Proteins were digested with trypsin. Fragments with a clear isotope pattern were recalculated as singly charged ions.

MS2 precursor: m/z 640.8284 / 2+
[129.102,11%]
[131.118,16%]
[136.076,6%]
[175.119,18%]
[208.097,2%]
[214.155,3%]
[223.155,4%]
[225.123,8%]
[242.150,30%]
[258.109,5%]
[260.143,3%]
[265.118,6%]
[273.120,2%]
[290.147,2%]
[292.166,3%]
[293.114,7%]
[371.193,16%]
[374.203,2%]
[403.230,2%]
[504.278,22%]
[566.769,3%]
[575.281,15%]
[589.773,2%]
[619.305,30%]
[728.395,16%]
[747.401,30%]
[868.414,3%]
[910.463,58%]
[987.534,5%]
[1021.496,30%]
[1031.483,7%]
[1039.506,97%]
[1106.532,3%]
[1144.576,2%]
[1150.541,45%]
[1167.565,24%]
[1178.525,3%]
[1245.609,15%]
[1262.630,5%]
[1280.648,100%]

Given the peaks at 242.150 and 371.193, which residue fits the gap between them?
Gap 129.043: glutamate (E), residue mass 129.043.

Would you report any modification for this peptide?
No, nothing to report.

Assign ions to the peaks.
y(1)	175.119
y(2)	290.147
y(3)	403.230
y(4)	504.278
y(5)	619.305
y(6)	747.401
y(6)^2	374.203
y(7)	910.463
y(8)	1039.506
y(9)	1167.565
b(2)	242.150
b(3)	371.193
b(9)	1106.532
y(2)-NH3	273.120
y(8)-H2O	1021.496
y(9)-NH3	1150.541
y(9)-H2O^2	575.281
b(2)-NH3	225.123
a(2)	214.155
p	1280.648
int(QE)	258.109
int(EY-CO)	265.118
int(YK)	292.166
int(EY)	293.114
Imm-Y	136.076

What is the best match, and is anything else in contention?
1) LQEYKDTLDR | 0.99

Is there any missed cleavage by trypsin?
The sequence shows 1: after K5.

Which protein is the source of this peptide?
Receptor expression-enhancing protein (LOC113496064, A0A7E5VRJ7, Trichoplusia ni), residues 5 to 14.

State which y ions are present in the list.
y1, y2, y3, y4, y5, y6, y7, y8 and y9.

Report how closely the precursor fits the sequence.
Since the calculated m/z is 640.8277, the error works out to +1.1 ppm.